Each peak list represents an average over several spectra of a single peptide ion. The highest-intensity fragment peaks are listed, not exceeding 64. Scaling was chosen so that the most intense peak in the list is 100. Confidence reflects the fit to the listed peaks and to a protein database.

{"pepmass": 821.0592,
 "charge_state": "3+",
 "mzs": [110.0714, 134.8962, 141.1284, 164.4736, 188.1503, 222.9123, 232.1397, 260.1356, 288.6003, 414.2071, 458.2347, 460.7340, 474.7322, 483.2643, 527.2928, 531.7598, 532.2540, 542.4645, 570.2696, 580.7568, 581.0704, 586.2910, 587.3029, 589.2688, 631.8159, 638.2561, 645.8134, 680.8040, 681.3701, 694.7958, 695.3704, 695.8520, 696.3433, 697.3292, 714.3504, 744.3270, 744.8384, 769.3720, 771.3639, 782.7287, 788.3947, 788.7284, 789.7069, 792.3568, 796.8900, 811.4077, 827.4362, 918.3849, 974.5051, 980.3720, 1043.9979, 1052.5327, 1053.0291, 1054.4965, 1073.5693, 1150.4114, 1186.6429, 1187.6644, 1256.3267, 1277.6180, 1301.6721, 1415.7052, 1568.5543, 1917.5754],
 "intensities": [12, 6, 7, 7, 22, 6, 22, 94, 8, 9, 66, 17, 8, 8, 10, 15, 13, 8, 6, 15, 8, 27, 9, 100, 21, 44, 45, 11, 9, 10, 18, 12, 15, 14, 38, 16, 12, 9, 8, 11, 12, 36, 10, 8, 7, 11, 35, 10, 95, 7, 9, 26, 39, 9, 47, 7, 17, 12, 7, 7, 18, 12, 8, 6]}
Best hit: (+144.10)-DPGLS(+79.97)QSHNDLVFLQQPEGR
Posterior probability: 0.80
Next best: (+144.10)-DPGLSQS(+79.97)HNDLVFLQQPEGR, 0.20
The site of the modification is ambiguous.
Source protein: C2 domain-containing protein 2 (C2cd2, E9Q3C1)
Ions assigned, assuming the first: imm H at 110.0714, y2 at 232.1397, b1 at 260.1356, b3 at 414.2071, y4 at 458.2347, b8-H3PO4^2+ at 474.7322, b4 at 527.2928, b9-H3PO4^2+ at 531.7598, b9-H3PO4^2+ isotope at 532.2540, b9^2+ at 580.7568, y5 at 586.2910, y5 isotope at 587.3029, b10-H3PO4^2+ at 589.2688, b10^2+ at 638.2561, b11-H3PO4^2+ at 645.8134, b11^2+ at 694.7958, y6-H2O at 696.3433, y6-NH3 at 697.3292, y6 at 714.3504, b12^2+ at 744.3270, b12^2+ isotope at 744.8384, prec-H3PO4^3+ at 788.3947, b7-H3PO4 at 811.4077, y7 at 827.4362, y8 at 974.5051, y18-H2O^2+ at 1043.9979, y19-H3PO4^2+ at 1052.5327, y19-H3PO4^2+ isotope at 1053.0291, y9 at 1073.5693, y10 at 1186.6429, y10 isotope at 1187.6644, y11 at 1301.6721, y12 at 1415.7052

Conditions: The sample was prepared from Mus musculus. How were the ions fragmented? By HCD.